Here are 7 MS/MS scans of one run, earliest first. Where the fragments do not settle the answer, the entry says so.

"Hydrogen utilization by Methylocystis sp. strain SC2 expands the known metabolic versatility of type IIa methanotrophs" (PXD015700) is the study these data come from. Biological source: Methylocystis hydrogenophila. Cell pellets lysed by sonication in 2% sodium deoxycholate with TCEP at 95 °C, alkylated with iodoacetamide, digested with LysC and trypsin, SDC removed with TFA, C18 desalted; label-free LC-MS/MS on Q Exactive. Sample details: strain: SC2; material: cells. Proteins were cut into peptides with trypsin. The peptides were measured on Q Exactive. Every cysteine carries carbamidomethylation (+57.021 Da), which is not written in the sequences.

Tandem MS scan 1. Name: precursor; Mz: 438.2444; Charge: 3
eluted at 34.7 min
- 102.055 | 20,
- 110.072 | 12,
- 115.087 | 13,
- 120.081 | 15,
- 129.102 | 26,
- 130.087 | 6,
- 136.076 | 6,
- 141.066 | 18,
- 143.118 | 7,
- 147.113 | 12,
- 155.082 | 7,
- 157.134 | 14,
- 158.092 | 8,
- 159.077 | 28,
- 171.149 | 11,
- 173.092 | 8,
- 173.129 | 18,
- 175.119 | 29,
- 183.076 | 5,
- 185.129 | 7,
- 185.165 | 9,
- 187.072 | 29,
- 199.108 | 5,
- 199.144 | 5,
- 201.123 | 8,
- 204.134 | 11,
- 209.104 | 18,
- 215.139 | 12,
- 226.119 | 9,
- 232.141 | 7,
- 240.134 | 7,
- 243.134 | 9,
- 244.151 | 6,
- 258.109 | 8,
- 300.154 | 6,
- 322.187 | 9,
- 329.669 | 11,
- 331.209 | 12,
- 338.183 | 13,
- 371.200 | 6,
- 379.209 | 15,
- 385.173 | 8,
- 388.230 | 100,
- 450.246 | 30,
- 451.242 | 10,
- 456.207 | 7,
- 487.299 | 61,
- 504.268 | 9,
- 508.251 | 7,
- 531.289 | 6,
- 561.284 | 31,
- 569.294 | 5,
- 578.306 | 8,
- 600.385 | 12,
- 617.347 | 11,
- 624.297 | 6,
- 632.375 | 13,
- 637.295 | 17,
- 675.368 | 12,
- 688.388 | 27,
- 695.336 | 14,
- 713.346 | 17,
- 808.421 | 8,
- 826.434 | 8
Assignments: 175.119 (y1+), 331.209 (y3+), 388.230 (y4+), 487.299 (y5+), 244.151 (y5++), 600.385 (y6+), 713.346 (b7+), 826.434 (b8+), 158.092 (y1-NH3+), 371.200 (y4-NH3+), 240.134 (b2-H2O+), 624.297 (b6-H2O+), 695.336 (b7-H2O+), 808.421 (b8-H2O+), 102.055 (a1+), 258.109 (internal-GEA), 385.173 (internal-PTGE), 456.207 (internal-PTGEA), 569.294 (internal-PTGEAL)
Peptide: EKPTGEALVGGVR (confidence 0.90)
Modifications: none
Calculated mass: 1311.7147 Da
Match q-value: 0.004
Observed mass: 1311.711 Da
Termini: one end was not made by the enzyme

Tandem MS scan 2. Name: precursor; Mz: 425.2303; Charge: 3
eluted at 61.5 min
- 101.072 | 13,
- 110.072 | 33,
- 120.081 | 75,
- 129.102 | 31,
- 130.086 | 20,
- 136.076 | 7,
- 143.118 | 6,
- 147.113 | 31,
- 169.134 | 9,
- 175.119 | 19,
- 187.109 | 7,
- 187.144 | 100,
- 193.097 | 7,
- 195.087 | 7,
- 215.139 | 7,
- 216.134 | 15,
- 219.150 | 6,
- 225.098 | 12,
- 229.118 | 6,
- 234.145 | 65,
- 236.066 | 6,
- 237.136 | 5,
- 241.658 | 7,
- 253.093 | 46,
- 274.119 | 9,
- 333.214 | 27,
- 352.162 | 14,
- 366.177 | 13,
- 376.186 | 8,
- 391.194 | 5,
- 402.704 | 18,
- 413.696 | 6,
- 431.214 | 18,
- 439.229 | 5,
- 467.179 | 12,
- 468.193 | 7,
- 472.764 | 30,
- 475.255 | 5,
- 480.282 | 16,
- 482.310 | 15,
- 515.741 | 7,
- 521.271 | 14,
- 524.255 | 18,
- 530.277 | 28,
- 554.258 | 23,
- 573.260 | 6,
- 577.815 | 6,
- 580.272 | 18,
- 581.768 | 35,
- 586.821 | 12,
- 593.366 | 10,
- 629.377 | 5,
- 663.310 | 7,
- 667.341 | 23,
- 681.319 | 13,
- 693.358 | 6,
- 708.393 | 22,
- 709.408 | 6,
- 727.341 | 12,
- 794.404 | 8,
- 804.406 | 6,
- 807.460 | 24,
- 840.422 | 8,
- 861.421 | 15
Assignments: no ion series assigned
Peptide: unknown
Observed mass: 1272.669 Da

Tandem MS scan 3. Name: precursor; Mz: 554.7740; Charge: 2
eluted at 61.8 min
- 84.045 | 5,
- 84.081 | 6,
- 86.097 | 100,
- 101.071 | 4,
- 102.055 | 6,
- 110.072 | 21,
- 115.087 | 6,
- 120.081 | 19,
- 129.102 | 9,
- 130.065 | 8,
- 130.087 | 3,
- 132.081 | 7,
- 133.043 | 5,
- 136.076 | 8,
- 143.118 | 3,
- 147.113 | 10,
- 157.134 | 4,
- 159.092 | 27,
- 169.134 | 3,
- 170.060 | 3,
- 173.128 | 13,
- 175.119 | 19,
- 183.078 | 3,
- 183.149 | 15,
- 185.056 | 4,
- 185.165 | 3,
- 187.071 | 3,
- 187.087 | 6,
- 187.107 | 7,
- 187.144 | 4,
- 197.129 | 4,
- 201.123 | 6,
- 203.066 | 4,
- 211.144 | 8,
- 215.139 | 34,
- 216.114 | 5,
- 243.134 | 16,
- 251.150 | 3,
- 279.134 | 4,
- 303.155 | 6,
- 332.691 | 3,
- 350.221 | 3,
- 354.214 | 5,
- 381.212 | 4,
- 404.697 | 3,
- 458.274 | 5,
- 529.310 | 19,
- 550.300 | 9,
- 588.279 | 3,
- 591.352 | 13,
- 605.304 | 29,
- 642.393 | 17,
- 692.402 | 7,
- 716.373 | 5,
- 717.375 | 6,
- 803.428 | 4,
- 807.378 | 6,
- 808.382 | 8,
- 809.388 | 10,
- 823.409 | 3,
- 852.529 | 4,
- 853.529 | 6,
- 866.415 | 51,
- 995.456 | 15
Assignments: 175.119 (y1+), 605.304 (y5+), 303.155 (y5++), 809.388 (y7+), 866.415 (y8+), 243.134 (b2+), 588.279 (y5-NH3+), 215.139 (a2+), 84.045 (immonium E-H2O), 102.055 (immonium E), 120.081 (immonium F)
Peptide: VE[Methyl]GGFPGFER (confidence 0.25) or something else (confidence 0.75)
Observed mass: 1107.533 Da

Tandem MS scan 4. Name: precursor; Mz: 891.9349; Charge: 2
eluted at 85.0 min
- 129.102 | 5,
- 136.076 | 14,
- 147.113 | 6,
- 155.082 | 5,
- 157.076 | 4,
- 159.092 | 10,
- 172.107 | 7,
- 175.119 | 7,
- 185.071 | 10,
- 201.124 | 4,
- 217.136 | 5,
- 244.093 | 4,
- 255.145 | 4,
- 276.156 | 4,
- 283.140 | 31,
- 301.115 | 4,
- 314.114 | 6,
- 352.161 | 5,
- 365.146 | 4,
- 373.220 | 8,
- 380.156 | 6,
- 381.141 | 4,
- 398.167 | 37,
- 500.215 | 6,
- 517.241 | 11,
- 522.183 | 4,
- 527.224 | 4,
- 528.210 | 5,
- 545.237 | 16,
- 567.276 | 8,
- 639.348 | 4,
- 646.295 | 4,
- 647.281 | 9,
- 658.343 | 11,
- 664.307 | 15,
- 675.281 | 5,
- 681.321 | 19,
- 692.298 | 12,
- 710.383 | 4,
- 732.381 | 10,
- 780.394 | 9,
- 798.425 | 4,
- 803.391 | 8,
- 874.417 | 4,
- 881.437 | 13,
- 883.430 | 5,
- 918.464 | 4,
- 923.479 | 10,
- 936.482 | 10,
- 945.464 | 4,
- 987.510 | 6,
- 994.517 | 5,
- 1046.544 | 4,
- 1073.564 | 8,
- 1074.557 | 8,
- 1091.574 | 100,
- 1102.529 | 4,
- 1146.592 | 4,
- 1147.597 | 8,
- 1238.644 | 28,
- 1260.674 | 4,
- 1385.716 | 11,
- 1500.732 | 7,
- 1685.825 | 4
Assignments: 147.113 (y1+), 276.156 (y2+), 567.276 (y4+), 681.321 (y5+), 780.394 (y6+), 881.437 (y7+), 994.517 (y8+), 1091.574 (y9+), 1238.644 (y10+), 1385.716 (y11+), 1500.732 (y12+), 1685.825 (y14+), 155.082 (b2+), 283.140 (b3+), 398.167 (b4+), 545.237 (b5+), 692.298 (b6+), 129.102 (y1-H2O+), 1073.564 (y9-H2O+), 1074.557 (y9-NH3+), 380.156 (b4-H2O+), 381.141 (b4-NH3+), 527.224 (b5-H2O+), 528.210 (b5-NH3+), 675.281 (b6-NH3+), 255.145 (a3+), 517.241 (a5+), 664.307 (a6+), 883.430 (p-NH3++), 201.124 (internal-TV), 244.093 (internal-QD), 301.115 (internal-GQD), 136.076 (immonium Y)
Peptide: PGQDFFPLTVNYQEK (confidence 0.99)
Modifications: none
Calculated mass: 1781.8625 Da
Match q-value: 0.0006
Observed mass: 1781.855 Da

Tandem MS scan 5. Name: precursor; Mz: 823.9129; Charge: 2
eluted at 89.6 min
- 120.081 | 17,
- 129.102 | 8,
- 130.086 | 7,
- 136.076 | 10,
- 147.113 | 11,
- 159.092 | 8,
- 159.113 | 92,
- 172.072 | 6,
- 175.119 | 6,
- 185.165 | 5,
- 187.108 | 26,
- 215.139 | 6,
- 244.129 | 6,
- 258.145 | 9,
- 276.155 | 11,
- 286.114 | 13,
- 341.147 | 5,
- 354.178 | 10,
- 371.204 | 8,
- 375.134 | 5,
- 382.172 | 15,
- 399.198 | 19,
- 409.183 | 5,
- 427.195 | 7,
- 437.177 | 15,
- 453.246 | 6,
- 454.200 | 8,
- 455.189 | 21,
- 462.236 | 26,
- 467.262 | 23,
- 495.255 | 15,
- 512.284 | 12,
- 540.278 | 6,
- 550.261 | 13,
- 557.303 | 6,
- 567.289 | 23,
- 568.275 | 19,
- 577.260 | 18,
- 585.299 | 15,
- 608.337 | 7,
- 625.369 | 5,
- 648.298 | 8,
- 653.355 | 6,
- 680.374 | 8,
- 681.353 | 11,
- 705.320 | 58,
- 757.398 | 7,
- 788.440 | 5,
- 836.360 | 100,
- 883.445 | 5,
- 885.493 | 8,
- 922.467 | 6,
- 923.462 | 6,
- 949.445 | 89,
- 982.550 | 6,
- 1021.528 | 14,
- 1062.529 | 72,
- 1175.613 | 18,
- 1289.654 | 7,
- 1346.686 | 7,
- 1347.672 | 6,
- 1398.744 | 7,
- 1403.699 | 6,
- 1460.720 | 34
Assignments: no ion series assigned
Peptide: unidentified
Observed mass: 1645.811 Da

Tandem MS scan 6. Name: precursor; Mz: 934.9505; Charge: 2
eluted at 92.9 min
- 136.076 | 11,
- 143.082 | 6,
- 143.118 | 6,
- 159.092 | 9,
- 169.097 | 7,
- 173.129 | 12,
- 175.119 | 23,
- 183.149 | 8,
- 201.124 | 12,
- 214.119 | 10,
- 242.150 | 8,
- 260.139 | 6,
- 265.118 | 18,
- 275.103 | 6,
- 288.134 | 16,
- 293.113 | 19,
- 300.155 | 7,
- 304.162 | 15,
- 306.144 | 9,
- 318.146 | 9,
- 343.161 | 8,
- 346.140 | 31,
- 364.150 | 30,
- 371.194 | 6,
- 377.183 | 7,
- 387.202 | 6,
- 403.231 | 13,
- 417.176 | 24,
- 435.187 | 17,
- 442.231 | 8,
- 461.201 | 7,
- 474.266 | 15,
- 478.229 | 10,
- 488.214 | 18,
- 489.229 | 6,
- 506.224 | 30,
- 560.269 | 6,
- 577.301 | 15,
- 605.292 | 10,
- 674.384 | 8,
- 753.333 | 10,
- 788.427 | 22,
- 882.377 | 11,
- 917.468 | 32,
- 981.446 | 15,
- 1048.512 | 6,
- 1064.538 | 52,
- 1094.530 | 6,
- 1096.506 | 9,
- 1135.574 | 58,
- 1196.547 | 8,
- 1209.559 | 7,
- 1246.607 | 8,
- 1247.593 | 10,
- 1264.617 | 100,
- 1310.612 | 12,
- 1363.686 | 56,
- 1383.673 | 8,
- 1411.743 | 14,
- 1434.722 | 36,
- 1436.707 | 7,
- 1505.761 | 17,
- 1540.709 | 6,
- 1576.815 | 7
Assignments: no ion series assigned
Peptide: no peptide assigned
Observed mass: 1867.886 Da

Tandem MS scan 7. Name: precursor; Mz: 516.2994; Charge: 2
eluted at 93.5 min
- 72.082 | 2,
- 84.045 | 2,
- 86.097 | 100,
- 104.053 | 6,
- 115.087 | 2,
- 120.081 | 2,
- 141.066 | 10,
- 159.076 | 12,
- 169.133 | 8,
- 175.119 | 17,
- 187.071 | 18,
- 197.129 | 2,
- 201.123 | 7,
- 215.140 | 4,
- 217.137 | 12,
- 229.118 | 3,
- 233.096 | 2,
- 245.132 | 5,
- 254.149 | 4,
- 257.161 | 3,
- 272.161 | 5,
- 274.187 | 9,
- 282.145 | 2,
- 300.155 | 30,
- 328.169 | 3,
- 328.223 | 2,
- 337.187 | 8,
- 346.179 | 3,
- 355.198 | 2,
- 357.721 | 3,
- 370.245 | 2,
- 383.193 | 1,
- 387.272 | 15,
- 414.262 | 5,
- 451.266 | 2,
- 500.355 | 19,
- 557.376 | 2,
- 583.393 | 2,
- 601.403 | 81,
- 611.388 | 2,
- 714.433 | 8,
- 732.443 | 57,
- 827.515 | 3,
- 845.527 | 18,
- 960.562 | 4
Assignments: no ion series assigned
Peptide: no reliable match
Observed mass: 1030.584 Da